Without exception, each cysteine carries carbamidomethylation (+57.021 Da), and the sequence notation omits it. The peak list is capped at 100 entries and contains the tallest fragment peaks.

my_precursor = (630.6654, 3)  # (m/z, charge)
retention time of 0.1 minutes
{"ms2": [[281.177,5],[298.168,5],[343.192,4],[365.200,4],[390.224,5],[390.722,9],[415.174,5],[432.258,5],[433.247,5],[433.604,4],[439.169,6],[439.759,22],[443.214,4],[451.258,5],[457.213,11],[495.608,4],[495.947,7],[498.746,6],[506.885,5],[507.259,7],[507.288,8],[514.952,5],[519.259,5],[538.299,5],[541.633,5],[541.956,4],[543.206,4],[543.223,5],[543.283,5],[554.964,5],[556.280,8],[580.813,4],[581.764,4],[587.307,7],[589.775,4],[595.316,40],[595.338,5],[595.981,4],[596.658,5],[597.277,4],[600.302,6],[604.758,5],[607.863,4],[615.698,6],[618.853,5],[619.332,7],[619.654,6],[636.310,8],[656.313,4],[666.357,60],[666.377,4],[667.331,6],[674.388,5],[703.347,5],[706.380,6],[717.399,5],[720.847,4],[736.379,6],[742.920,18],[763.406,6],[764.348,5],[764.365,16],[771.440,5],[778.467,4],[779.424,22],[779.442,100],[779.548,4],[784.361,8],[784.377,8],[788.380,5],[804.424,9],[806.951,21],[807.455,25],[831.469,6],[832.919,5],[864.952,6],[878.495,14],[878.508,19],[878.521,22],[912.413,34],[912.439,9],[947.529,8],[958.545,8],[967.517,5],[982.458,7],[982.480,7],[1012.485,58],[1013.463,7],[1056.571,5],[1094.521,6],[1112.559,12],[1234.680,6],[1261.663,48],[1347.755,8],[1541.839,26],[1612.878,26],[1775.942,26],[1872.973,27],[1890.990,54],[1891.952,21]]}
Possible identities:
- NYAGHLGAEVVIAYKER	0.99
Mods: none; Chemical formula: C85H132N24O25; Precursor mass error: -2.7 ppm; Matched intensity: 46%; Backbone bonds with an ion: 13 of 16; Measured neutral mass: 1888.974 Da; Residues the ladder does not order: G7-A8, K15-R17
Peak assignments: 779.442 -> y6+; 666.357 -> y5+; 1012.485 -> b10+; 595.316 -> y4+; 1612.878 -> y15+; 1775.942 -> y16+; 1541.839 -> y14+; 807.455 -> y15++ isotope; 439.759 -> y7++; 806.951 -> y15++; 878.508 -> y7+; 742.920 -> y13++; 457.213 -> b9++; 556.280 -> b11++; 784.377 -> b8+; 1347.755 -> y12+; 1094.521 -> b11-NH3+; 1234.680 -> y11+; 390.224 -> y6++; 543.223 -> b5+; 771.440 -> y14++; 538.299 -> y15+++; 674.388 -> y12++; 432.258 -> y3+; 298.168 -> y4++; 580.813 -> y10-NH3++; 656.313 -> b6+

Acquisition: Derived from Chryseobacterium nematophagum. Conditions of this sample: material: culture supernatant (secreted proteins); time: overnight culture; extract: TCA precipitation. Enzymatic digestion was performed using trypsin. Instrument for these spectra: timsTOF HT.